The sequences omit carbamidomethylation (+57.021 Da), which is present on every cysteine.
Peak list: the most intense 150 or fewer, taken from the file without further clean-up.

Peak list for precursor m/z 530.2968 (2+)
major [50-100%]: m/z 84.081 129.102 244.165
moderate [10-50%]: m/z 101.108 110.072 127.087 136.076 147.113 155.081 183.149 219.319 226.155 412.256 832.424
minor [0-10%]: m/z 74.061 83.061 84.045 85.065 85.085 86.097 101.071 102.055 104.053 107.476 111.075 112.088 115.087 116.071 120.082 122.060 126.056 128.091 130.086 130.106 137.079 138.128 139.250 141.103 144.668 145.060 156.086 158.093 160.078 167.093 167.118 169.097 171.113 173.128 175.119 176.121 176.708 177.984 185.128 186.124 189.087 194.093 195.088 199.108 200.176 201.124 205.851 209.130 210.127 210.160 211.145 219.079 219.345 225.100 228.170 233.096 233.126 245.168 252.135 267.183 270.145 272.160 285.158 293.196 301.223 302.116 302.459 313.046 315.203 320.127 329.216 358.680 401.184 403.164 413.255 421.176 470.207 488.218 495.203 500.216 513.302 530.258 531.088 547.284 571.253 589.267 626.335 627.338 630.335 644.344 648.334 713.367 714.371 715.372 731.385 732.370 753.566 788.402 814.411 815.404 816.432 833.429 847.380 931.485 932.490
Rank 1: KVTSMTPAPK
Probability correct: 0.99
Modified residues: none
Chemical formula: C46H82N12O14S
Precursor error: -0.3 ppm
Share of listed intensity explained: 67%
Backbone bonds with an ion: 9 of 9
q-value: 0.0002
Protein: Large ribosomal subunit protein eL36A (RPL36A, P05745)
Residues: 16-25
Taxon: Saccharomyces cerevisiae
Precursor neutral mass: 1058.579 Da
Residues whose order the peaks leave open: none
Fragment matches:
129.10  y1-H2O
84.08  K-NH3 immonium
244.17  y2
412.26  y4
832.42  y8
147.11  y1
226.16  y2-H2O
101.11  a1
270.15  int(TPA)
833.43  y8 isotope
210.16  b2-H2O
931.49  y9
421.18  int(TSMT)
731.39  y7
130.09  y1-NH3
104.05  M immonium
513.30  y5
315.20  y3
228.17  b2
130.11  y1-H2O isotope
413.26  y4 isotope
302.12  int(TSM-H2O)
320.13  int(TSM)
245.17  y2 isotope
211.15  b2-NH3
74.06  T immonium
713.37  y7-H2O
932.49  y9 isotope
85.09  K-NH3 immonium isotope
648.33  b6
814.41  y8-H2O
200.18  a2
816.43  b8
644.34  y6
626.34  y6-H2O
252.14  int(TPA-H2O)
630.34  b6-H2O
401.18  int(MTPA)
547.28  b5
301.22  a3
329.22  b3
815.40  y8-NH3

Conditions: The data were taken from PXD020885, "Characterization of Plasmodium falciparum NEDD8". The sample material stems from Saccharomyces cerevisiae. Sample details: strain: BY4741; material: anti-HA immunoprecipitate of cell lysate; genotype: rub1 deletion expressing HA-tagged P. falciparum NEDD8; treatment: anti-HA immunoprecipitation; medium: YPD; extract: in-gel tryptic digest. The sample was digested using trypsin. Fragmentation by HCD; spectra measured on Q Exactive HF.